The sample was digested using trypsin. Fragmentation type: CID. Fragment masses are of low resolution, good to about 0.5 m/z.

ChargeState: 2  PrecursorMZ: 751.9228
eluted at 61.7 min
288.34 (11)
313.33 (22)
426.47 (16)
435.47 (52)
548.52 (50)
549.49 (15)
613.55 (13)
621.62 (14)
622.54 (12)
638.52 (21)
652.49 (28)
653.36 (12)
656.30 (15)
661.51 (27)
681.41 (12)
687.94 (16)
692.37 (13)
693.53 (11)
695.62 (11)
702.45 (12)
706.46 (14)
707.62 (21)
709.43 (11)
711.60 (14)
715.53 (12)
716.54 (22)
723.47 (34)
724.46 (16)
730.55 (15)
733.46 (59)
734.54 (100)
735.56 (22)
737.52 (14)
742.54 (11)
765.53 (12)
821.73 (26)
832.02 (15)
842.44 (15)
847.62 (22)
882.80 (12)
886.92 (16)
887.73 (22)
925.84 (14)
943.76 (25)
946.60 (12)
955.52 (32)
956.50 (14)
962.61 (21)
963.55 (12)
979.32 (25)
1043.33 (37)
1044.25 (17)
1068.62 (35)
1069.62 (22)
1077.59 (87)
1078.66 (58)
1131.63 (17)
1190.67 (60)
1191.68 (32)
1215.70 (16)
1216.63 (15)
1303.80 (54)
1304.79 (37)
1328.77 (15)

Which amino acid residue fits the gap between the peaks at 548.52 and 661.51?
Gap 112.99: leucine or isoleucine (L/I), residue mass 113.08.

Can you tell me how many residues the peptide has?
Residue count: 12.

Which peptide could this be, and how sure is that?
AQLIDDWILFLR
ID confidence: 0.99
Alternative assignments: none found

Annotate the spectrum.
288.34 (y2) | 435.47 (y3) | 548.52 (y4) | 661.51 (y5) | 847.62 (y6) | 962.61 (y7) | 1077.59 (y8) | 1190.67 (y9) | 1303.80 (y10) | 652.49 (y10^2+) | 716.54 (y11^2+) | 313.33 (b3) | 426.47 (b4) | 656.30 (b6) | 842.44 (b7) | 955.52 (b8) | 1068.62 (b9) | 1215.70 (b10) | 1328.77 (b11) | 549.49 (y4 13C) | 956.50 (b8 13C) | 963.55 (y7 13C) | 1069.62 (b9 13C) | 1078.66 (y8 13C) | 1191.68 (y9 13C) | 1216.63 (b10 13C) | 1304.79 (y10 13C)

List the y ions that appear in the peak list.
y2, y3, y4, y5, y6, y7, y8, y9, y10 and y11.

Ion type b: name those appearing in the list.
b3, b4, b6, b7, b8, b9, b10 and b11.

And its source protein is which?
PLD phosphodiesterase domain-containing protein (CHLRE_03g145127v5, A0A2K3DV97), residues 3296 to 3307.

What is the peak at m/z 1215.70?
The annotation at m/z 1215.70 is b10, which stands for the first 10 residues (AQLIDDWILF), charge 1+.